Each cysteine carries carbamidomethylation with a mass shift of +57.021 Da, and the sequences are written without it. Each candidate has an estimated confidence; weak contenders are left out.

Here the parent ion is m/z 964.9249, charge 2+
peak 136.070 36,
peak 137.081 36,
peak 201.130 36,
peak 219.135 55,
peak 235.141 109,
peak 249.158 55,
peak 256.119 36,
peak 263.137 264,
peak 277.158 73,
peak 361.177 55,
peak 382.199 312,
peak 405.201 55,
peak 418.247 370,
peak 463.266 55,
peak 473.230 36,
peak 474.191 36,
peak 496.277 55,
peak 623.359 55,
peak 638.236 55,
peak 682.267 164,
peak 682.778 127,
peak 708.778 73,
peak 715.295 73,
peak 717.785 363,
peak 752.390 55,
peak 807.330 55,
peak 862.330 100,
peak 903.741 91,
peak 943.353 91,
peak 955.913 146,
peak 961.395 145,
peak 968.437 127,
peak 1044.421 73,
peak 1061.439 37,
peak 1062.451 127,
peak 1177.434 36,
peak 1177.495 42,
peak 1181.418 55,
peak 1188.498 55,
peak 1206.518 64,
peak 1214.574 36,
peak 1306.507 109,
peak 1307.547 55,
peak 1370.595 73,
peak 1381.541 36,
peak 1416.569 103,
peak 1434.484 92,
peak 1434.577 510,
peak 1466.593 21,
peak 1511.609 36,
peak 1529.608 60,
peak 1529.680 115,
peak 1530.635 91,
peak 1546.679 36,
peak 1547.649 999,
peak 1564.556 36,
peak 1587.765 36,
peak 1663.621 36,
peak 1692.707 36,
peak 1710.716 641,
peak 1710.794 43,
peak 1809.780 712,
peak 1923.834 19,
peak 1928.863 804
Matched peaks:
y2+ +VT 219.14
y3+ +Y 382.20
y7+ 752.39
y11+ 1214.57
b8+ 715.30
b9+ +M(+15.99) 862.33
b10+ +V 961.40
b11+ +T 1062.45
b12+ +D 1177.50
b13+ +E 1306.51
b15+ +GA 1434.58
b16+ +I 1547.65
b17+ +Y 1710.72
b18+ +V 1809.78
b11-H2O+ 1044.42
b15-H2O+ 1416.57
b16-H2O+ 1529.68
b17-H2O+ 1692.71
prec-H2O++ 955.91
prec+ 1928.86
IY internal 277.16
Proposed peptides:
1. GTGPDSAEM(+15.99)VTDEGAIYVT | 99%
Share of listed intensity explained: 61% | Bond coverage: 10 of 18 | Peptide ends: one end was not made by the enzyme | Order not fixed by the main ion series: G1-E8, G14-A15

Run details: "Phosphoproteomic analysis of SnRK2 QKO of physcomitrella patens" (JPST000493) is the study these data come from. The study looks for phosphoproteins that act downstream of SnRK2 protein kinases in abscisic acid (ABA) signalling in the moss Physcomitrella patens. Phosphoproteomes of a SnRK2 quadruple knockout mutant were measured by label-free LC-MS/MS, presumably alongside wild type. Sample conditions: organism: Physcomitrella patens. Proteins were proteolysed with trypsin. The instrument in this experiment was TripleTOF 5600.